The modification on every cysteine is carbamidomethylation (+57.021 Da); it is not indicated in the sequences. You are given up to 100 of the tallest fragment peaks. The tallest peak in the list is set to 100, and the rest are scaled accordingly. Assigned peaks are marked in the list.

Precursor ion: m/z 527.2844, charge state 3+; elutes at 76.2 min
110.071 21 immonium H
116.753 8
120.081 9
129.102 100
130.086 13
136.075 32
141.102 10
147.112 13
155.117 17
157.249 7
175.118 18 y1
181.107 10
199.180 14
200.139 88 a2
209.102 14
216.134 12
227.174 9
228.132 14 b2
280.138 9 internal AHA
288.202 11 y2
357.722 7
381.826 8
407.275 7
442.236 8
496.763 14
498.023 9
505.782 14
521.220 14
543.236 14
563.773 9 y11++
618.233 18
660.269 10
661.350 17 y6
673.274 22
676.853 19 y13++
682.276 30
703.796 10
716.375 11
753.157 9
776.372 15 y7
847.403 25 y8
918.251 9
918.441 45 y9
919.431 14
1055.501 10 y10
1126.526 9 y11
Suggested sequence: NIIIAHAADGANMLR
Certainty: 0.99
Molecular formula: C67H114N22O20S
Matched intensity: 38%
Bonds covered: 9 of 14
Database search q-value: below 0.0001
Protein match: Membrane associate hydrolase (BATR1942_10975, A0ABM5LZ84)
Species: Bacillus atrophaeus

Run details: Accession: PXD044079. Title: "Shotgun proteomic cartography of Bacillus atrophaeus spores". Material from Bacillus atrophaeus ATCC 9372 was analysed. The sample: strain: ATCC 9372; material: spores; extract: SDS-PAGE single band, trypsin digest. The protease here was trypsin. These spectra were measured on Q Exactive HF.